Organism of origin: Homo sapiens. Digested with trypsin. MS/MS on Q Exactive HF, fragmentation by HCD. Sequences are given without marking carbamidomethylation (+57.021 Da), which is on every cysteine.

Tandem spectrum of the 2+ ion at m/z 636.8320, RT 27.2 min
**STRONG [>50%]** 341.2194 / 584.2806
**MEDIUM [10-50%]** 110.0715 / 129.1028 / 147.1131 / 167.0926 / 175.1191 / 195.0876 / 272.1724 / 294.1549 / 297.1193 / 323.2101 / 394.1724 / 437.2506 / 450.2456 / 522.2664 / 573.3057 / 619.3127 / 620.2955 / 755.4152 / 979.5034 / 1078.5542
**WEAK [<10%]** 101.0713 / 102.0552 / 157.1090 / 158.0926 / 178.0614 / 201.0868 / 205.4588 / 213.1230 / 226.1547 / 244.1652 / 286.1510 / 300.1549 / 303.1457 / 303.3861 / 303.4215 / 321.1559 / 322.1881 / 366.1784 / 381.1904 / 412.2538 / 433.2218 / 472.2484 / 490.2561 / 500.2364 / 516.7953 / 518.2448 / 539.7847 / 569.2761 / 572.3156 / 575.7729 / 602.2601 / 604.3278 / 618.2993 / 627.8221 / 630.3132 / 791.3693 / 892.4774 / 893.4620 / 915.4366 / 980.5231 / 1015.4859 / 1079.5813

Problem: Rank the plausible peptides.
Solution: GHVSHPQINQR 99%

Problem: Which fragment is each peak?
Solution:
y1	175.1191
y6	755.4152
y7	892.4774
y8	979.5034
y8++	490.2561
y9++	539.7847
b2	195.0876
b3	294.1549
b4	381.1904
b5	518.2448
y1-H2O	157.1090
y1-NH3	158.0926
y2-NH3	286.1510
b5-H2O	500.2364
a2	167.0926
parent-H2O++	627.8221
immonium Q	101.0713
immonium H	110.0715

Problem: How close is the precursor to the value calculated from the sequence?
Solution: m/z (calc) = 636.8314; error = +0.9 ppm.

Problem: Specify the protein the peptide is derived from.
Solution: Transcription factor SOX-6 (SOX6, P35712), residues 328 to 338.

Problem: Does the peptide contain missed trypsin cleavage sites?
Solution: There are none.